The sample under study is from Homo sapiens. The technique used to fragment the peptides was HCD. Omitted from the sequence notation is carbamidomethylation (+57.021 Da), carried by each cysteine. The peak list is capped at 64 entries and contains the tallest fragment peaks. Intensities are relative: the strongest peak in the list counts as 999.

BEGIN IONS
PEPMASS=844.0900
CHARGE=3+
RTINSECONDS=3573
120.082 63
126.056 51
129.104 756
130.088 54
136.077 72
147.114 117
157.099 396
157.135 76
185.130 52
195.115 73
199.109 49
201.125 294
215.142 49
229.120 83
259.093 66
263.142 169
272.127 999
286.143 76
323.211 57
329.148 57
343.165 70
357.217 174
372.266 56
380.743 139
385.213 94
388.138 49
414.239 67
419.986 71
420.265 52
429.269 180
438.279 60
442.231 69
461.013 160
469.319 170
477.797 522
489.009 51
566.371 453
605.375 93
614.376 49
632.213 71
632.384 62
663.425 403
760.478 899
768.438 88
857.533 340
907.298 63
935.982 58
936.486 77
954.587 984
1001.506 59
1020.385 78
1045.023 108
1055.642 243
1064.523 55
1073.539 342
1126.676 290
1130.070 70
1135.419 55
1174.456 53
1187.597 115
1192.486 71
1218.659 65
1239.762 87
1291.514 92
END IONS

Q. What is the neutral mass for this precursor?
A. Taking the proton mass 1.00728 off the m/z and then multiplying by 3 gives 2529.248 Da.

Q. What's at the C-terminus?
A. Residue: lysine (K).

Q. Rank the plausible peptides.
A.
#1 GVDLGSMDEEEEIATPPPPPPPKK | 0.99

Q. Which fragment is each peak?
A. 129.104: a2 | 130.088: y1-NH3 | 147.114: y1 | 157.099: b2 | 157.135: internal-IA-CO | 185.130: internal-IA | 195.115: internal-PP | 199.109: internal-TP | 201.125: internal-DL-CO | 229.120: internal-DL | 259.093: internal-EE | 272.127: b3 | 286.143: internal-DLG | 323.211: internal-PPK | 357.217: a4 | 372.266: y3 | 380.743: y7²⁺ | 385.213: b4 | 388.138: internal-EEE | 414.239: a5 | 420.265: internal-PPPK | 429.269: y8²⁺ | 442.231: b5 | 469.319: y4 | 477.797: y9²⁺ | 566.371: y5 | 614.376: internal-PPPPPK | 663.425: y6 | 760.478: y7 | 857.533: y8 | 935.982: y17²⁺ | 936.486: y17²⁺ 13C | 954.587: y9 | 1001.506: y18²⁺ | 1045.023: y19²⁺ | 1055.642: y10 | 1064.523: y20-H2O²⁺ | 1073.539: y20²⁺ | 1126.676: y11 | 1130.070: y21²⁺ | 1187.597: y22²⁺ | 1239.762: y12 | 1291.514: b12

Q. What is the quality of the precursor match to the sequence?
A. The m/z calculates to 844.0842, so the error is +6.8 ppm.